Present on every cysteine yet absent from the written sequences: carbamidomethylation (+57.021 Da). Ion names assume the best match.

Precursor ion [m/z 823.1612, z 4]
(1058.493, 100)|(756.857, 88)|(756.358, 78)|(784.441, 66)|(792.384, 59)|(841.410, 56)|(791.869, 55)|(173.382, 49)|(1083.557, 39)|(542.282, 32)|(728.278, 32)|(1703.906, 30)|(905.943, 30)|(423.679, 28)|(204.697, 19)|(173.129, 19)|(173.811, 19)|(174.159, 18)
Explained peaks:
* 173.13 = a2
* 542.28 = y10 2+
* 756.36 = y14 2+
* 756.86 = y14 2+ 13C
* 784.44 = y7
* 791.87 = y15 2+
* 841.41 = y16 2+
* 905.94 = y17 2+
* 1058.49 = y20 2+
* 1083.56 = y10
Leading candidate: SLSAAATAIAAFVGFTEVAPTDDPSDPEGTKPR
Confidence: 0.60
Alternative assignments: none of these, probability 0.40

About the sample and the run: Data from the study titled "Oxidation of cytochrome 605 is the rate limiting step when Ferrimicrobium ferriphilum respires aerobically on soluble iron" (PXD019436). The biological source of the sample is Ferrimicrobium acidiphilum DSM 19497. Sample details: strain: DSM 19497; material: cells. The proteins were cleaved with trypsin. Peptides were fragmented with HCD and the spectra were recorded on Orbitrap Fusion.